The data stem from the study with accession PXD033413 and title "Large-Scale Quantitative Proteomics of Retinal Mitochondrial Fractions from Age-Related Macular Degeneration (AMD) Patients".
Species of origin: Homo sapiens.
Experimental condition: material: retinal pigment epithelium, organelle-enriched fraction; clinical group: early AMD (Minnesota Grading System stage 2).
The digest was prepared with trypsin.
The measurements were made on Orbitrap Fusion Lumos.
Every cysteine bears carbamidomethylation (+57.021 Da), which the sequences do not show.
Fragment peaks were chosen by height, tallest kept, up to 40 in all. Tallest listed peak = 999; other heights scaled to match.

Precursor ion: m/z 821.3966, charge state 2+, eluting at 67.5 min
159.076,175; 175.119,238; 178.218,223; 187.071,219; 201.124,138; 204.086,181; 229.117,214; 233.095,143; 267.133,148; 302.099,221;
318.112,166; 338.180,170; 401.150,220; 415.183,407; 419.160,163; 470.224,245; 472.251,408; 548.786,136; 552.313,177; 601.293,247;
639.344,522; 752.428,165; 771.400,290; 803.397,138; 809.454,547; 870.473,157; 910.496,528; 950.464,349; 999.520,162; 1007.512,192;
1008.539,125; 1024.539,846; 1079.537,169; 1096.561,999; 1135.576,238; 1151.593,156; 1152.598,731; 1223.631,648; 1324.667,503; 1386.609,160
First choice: DAMTAQNTGISTLYR [0.99]
Modifications: none | Elemental formula: C68H112N20O25S | Theoretical neutral mass: 1640.7828 Da | Error: -2.5 ppm | Bond coverage: 12 of 14 | Protein's organism: Homo sapiens | Neutral mass: 1640.779 Da
Fragment ions: 159.076 a2, 175.119 y1, 187.071 b2, 201.124 internal IS, 233.095 internal MT, 318.112 b3, 338.180 y2, 401.150 b4-H2O, 419.160 b4, 552.313 y4, 639.344 y5, 752.428 y6, 809.454 y7, 910.496 y8, 1007.512 y9-NH3, 1024.539 y9, 1135.576 y10-NH3, 1152.598 y10, 1223.631 y11